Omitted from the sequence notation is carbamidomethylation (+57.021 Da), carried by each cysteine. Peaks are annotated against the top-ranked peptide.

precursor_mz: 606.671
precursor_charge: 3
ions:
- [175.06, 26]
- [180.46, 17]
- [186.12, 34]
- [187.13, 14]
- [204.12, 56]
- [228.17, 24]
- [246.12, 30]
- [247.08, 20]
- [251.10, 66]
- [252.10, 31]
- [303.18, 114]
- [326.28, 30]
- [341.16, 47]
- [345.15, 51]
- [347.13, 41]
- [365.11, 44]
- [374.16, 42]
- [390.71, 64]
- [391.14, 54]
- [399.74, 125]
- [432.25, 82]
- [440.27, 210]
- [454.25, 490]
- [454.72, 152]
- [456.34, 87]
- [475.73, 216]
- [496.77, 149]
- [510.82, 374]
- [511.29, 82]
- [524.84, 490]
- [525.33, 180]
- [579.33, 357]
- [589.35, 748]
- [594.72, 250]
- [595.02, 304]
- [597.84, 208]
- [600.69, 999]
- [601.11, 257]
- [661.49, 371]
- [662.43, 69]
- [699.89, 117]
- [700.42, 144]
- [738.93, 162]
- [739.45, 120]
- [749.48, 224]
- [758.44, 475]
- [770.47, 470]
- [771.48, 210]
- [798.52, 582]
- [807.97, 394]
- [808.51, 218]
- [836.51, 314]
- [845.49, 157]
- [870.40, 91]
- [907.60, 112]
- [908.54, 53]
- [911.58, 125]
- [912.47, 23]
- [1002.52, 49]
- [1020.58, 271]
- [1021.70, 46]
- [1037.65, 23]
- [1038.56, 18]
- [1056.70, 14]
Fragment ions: y2-H2O 186.12 | y2 204.12 | y3 303.18 | y8^2 399.74 | b9^2 454.25 | y9^2 456.34 | b10^2 510.82 | y10^2 524.84 | b11^2 579.33 | precursor-H2O^3 600.69 | y7 661.49 | y7 isotope 662.43 | b14-H2O^2 699.89 | y15^2 739.45 | b15-H2O^2 749.48 | b15^2 758.44 | b8 770.47 | b8 isotope 771.48 | y8 798.52 | b16^2 807.97 | b17^2 836.51 | b9 907.60 | b9 isotope 908.54 | y9 911.58 | y9 isotope 912.47 | b10-H2O 1002.52 | b10 1020.58 | b10 isotope 1021.70
Putative peptide: ALRLSGGDHLHTGTVVGK
P(correct): 99%
Could also be: -
Elemental formula: C78H132N26O24 | Explained intensity: 63% | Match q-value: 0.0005 | Organism: Acidithiobacillus caldus | Measured neutral mass: 1816.991 Da

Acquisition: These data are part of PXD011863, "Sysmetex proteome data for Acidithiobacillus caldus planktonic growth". Origin (species): Acidithiobacillus caldus. Sample details: material: planktonic cells. The peptides result from digestion with trypsin. Measured on LTQ Orbitrap Elite. Fragment tolerance: 0.5 m/z.